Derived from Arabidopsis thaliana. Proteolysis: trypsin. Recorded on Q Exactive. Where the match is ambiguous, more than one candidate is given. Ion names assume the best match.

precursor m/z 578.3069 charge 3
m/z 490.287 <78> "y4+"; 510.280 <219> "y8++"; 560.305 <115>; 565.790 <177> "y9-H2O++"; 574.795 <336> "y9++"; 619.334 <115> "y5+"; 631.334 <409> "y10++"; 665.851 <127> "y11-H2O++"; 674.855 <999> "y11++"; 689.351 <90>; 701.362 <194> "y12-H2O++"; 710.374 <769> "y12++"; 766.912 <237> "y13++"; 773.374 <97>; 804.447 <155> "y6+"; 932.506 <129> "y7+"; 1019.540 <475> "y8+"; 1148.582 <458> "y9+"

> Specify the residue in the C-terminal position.
It is lysine (K).

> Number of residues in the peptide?
15 residues.

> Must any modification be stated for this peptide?
Yes, it has carbamidomethylation on K10.

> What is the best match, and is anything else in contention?
1. EALASLESQK(+57.02)EETIK | 85%

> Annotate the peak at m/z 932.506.
For m/z 932.506, the assignment is y7+: the last 7 residues (QKEETIK), charge 1+.

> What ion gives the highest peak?
The peak at m/z 674.855 comes from y11++, that is, the last 11 residues (SLESQKEETIK), charge 2+.

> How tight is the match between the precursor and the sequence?
The mass error is +5.7 ppm, as the calculated m/z is 578.3036.

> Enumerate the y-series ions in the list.
y4, y5, y6, y7, y8, y9, y10, y11, y12 and y13.